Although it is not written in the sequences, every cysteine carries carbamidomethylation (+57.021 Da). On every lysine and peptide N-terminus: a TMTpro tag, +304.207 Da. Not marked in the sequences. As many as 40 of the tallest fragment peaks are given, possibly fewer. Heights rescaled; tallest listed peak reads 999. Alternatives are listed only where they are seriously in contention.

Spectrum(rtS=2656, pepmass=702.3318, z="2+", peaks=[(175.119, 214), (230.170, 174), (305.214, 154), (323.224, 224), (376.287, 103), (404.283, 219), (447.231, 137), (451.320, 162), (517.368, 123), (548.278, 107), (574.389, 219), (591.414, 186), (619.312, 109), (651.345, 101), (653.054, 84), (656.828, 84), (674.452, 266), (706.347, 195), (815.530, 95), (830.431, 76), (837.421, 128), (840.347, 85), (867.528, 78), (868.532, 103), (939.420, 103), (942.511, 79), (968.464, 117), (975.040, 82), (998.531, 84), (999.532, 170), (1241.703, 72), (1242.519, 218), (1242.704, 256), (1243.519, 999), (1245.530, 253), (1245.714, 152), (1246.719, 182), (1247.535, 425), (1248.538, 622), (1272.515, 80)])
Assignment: CVSWMCTR, probability 0.90
Mods: only the fixed ones
Calculated monoisotopic mass: 1402.6480 Da
Mass error: +0.7 ppm
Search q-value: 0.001
Protein's organism: Mus musculus
Matched peaks: 175.119: y1; 305.214: intact tag; 651.345: b3; 837.421: b4; 840.347: y6; 939.420: y7; 968.464: b5

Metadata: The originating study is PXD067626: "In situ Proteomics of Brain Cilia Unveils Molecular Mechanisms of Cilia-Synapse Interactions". The sample analysed here came from Mus musculus. Sample conditions: extract: streptavidin-enriched biotinylated proteins; fraction: fraction 11. For digestion, trypsin was used. Fragmentation used: HCD.